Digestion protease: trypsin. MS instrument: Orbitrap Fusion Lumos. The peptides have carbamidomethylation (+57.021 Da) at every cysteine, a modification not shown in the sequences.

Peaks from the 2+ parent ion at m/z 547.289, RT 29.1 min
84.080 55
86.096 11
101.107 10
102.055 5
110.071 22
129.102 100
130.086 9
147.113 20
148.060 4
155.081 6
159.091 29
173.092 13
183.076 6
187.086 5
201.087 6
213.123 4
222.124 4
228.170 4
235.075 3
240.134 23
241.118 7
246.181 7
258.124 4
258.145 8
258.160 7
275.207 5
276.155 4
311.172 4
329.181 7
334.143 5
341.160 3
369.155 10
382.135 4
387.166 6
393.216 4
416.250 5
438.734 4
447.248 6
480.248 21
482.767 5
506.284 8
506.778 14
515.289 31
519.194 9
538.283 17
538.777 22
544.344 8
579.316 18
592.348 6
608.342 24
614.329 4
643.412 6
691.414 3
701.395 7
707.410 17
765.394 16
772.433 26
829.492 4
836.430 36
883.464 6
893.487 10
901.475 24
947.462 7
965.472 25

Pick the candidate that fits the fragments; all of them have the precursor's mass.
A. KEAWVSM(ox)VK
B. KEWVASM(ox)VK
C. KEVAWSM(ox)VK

KEAWVSM(ox)VK (A). Matched b and y ions stand at 12 for A, 9 for B and 9 for C.

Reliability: almost certain, 99%
Peak identities: 129.102 -> y1-H2O, 84.080 -> imm. K-NH3, 836.430 -> y7, 515.289 -> precursor-CH4SO(2+), 159.091 -> imm. W, 772.433 -> y7-CH4SO, 965.472 -> y8, 901.475 -> y8-CH4SO, 240.134 -> b2-H2O, 538.777 -> precursor-NH3(2+), 480.248 -> y4, 147.113 -> y1, 579.316 -> y5, 538.283 -> precursor-H2O(2+), 765.394 -> y6, 369.155 -> internal EAW-H2O, 101.107 -> a1, 130.086 -> y1-NH3, 258.145 -> b2, 246.181 -> y2, 701.395 -> y6-CH4SO, 329.181 -> b3, 947.462 -> b8, 241.118 -> b2-NH3, 387.166 -> internal EAW, 883.464 -> b8-CH4SO, 334.143 -> internal VSM(ox), 102.055 -> imm. E, 416.250 -> y4-CH4SO, 393.216 -> y3, 614.329 -> b5, 311.172 -> b3-H2O, 228.170 -> y2-H2O